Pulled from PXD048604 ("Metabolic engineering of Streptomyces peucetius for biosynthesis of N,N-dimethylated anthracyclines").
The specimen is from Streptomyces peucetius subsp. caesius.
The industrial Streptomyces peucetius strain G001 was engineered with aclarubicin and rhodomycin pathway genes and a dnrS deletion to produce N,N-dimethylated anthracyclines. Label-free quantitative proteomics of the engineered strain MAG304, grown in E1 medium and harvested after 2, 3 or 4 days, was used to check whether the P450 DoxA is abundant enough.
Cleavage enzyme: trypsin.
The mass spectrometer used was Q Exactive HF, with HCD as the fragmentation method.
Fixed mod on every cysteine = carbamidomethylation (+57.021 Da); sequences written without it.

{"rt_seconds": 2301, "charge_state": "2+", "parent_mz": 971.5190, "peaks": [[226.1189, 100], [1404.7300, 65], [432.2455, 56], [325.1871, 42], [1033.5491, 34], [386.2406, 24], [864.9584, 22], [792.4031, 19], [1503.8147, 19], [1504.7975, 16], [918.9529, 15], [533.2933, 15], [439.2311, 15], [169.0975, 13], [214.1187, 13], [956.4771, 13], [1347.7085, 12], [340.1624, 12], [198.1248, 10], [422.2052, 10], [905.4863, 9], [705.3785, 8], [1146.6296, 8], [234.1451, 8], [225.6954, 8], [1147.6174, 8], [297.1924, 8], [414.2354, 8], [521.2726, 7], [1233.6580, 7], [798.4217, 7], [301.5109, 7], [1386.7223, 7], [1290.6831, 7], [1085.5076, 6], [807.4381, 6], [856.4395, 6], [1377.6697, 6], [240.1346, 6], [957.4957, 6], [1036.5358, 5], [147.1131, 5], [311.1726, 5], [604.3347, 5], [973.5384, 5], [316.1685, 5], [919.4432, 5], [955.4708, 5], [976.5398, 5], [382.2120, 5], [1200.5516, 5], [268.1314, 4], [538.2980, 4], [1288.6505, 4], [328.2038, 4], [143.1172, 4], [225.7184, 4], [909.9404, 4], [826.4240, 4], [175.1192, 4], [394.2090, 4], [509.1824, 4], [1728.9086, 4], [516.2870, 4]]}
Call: VNPQVGGGSIGALSTATPTSK
Probability correct: 0.99
Formula: C82H140N24O30; Precursor error: +3.5 ppm; Matched intensity: 71%; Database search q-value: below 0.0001; Organism: Streptomyces peucetius; Residues the ladder does not order: V1-N2, P18-T19
Identified fragments:
mz,ion
147.11,y_1
198.12,internal-PQ-CO
214.12,b_2
226.12,internal-PQ
234.15,y_2
311.17,b_3
325.19,internal-PQV
340.16,internal-NPQ
414.24,y_4-H2O
422.21,b_4-NH3
432.25,y_4
439.23,b_4
521.27,b_5-NH3
533.29,y_5
538.30,b_5
604.33,y_6
705.38,y_7
792.40,y_8
807.44,y_18-H2O(2+)
856.44,y_19-NH3(2+)
864.96,y_19(2+)
905.49,y_9
976.54,y_10
1033.55,y_11
1146.63,y_12
1233.66,y_13
1290.68,y_14
1347.71,y_15
1386.72,y_16-H2O
1404.73,y_16
1503.81,y_17
1728.91,y_19